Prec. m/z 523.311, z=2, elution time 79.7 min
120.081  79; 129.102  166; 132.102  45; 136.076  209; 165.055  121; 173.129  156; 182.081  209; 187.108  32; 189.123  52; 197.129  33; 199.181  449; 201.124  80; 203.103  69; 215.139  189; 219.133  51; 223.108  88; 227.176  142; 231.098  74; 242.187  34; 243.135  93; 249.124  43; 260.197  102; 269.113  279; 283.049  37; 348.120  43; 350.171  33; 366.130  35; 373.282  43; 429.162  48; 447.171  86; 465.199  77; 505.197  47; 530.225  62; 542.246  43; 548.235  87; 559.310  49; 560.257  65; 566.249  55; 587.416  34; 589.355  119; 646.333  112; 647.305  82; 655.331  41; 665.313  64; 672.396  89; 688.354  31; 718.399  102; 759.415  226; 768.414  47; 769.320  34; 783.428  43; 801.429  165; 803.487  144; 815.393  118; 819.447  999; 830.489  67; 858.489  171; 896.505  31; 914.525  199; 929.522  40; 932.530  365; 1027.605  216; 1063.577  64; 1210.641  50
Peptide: LETDTKLLI
Match probability: 75%
Other candidates: ISEETIKLL (10%); LEETSKLII (10%)
Fragment annotation for the first candidate:
132.102 → y1
215.139 → a2
243.135 → b2
542.246 → b5-H2O
560.257 → b5
587.416 → y5
688.354 → b6
783.428 → b7-H2O
801.429 → b7
803.487 → y7
896.505 → b8-H2O
914.525 → b8
932.530 → y8
Likely also present: ILTESEIKL (2+, m/z 523.31): b2 227.176, y2 260.197, y3 373.282, y5 589.355, y6 718.399, y7 819.447

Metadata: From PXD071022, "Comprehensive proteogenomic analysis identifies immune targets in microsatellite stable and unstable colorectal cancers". Source species: Homo sapiens. Sample details: material: primary tumor tissue (large intestine); clinical group: mucinous adenocarcinoma; extract: HLA class I peptides (W6/32 immunoprecipitation). No digest: the peptides were measured without adding a protease. The spectra were recorded on Orbitrap Ascend.